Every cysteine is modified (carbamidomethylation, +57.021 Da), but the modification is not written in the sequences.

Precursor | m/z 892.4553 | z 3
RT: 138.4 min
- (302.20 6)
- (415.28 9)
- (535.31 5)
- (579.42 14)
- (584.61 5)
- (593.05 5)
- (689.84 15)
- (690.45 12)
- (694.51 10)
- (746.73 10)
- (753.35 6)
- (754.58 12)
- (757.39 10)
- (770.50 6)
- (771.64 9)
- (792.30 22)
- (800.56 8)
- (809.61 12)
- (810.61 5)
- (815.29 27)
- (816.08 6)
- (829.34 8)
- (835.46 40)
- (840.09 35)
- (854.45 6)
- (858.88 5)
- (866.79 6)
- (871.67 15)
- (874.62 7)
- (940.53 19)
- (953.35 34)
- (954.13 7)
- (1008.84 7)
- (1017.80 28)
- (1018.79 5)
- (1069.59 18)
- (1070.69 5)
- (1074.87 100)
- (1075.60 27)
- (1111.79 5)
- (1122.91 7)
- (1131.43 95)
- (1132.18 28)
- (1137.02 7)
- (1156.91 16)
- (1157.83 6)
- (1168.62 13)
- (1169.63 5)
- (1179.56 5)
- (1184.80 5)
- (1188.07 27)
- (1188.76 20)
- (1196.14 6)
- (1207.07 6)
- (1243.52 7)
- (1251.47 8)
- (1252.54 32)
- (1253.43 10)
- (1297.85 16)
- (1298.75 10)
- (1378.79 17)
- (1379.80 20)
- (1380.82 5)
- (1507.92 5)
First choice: TAEIINEYLHLPIVEMDDFKER [0.99]
Modified residues: none; Molecular formula: C120H187N29O38S; Precursor mass error: +4.8 ppm; Explained intensity: 68%; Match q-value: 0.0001; Taxon: Bacillus subtilis; Neutral mass: 2674.344 Da; Order not fixed by the main ion series: P12-I13, F19-E21
Fragment matches: [(1074.87, "y17++"), (1131.43, "y18++"), (835.46, "y20+++"), (953.35, "y15++"), (1252.54, "y20++"), (1017.80, "y16++"), (815.29, "y13++"), (1188.07, "y19++"), (792.30, "y19+++"), (940.53, "y7"), (1069.59, "y8"), (1378.79, "y11"), (1297.85, "b11"), (689.84, "y11++"), (871.67, "y14++"), (579.42, "y4"), (1168.62, "y9"), (809.61, "y6"), (754.58, "b13++ or y18+++"), (746.73, "y12++"), (1298.75, "b11 isotope"), (694.51, "y5"), (415.28, "b4"), (771.64, "b7"), (1251.47, "b21++"), (302.20, "b3"), (1070.69, "y8 isotope"), (810.61, "y6 isotope"), (535.31, "y8++"), (858.88, "y21+++"), (1169.63, "y9 isotope"), (1184.80, "b10"), (1507.92, "b13"), (593.05, "b10++")]

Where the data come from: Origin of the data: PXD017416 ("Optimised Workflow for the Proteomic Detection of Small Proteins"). Organism of origin: Bacillus subtilis subsp. subtilis str. 168. Sample details: strain: 168 trp+; material: cells; extract: trypsin digest; method: LTQ Orbitrap Elite, CID. Digestion enzyme: trypsin. The data were collected using CID fragmentation. MS2 resolution: low (0.5 m/z tolerance).